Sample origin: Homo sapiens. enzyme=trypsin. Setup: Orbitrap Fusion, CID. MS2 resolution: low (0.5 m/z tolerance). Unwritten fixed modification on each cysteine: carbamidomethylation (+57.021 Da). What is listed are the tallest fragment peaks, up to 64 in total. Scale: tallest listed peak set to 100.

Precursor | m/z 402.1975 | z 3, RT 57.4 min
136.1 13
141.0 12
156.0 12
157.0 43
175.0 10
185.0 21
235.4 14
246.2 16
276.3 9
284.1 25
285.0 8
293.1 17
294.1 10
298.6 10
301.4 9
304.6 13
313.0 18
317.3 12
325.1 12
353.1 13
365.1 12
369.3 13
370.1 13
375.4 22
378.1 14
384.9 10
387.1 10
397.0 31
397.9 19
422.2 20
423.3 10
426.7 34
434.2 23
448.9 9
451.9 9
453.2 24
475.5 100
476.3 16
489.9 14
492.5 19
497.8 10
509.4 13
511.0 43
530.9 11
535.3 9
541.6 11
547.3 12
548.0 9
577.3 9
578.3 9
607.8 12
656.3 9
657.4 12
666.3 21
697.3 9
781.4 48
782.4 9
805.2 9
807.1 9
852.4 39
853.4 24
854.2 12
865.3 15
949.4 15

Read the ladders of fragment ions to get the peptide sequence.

The 3+ precursor at m/z 402.1975 corresponds to a neutral mass of 1203.571 Da.

Take water plus a proton (19.018) as the start and read the y series from the C-terminus:
y1 156.0: +137.0 = H
y2 293.1: +137.1 = H
y3 422.2: +129.1 = E
y5 666.3: +244.1 = possibly D + E, or F + P, or L/I + M, or M(+15.99) + P (order not shown)
y6 781.4: +115.1 = D
y7 852.4: +71.0 = A
y8 949.4: +97.0 = P
From the end of the y ladder to the whole peptide (MH+): 255.2 = possibly R + V (order not shown)

In the b series, reading runs from the N-terminus and begins at a proton (1.007):
b2 185.0: +184.0 = possibly A + L/I, or P + S (order not shown)
b4 353.1: +168.1 = possibly A + P (order not shown)

The complement of y 949.4 lies 71.2 from b 185.0: A

The steps fix <184.0>APAD<244.1>EHH, where a mass stands for residues that they leave open.

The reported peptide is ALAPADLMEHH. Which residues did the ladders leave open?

The gap of 184.0 is AL, calculated 184.121.
The gap of 244.1 is LM, calculated 244.125.
The peptide's calculated mass is 1203.571 Da.

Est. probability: 0.99
Marked peaks:
ion	m/z
y1	156.0
y2	293.1
y3	422.2
y5	666.3
y6	781.4
y7	852.4
y7^2	426.7
y8	949.4
y8^2	475.5
y9^2	511.0
b2	185.0
b4	353.1
a2	157.0
y6 M+1	782.4
y7 M+1	853.4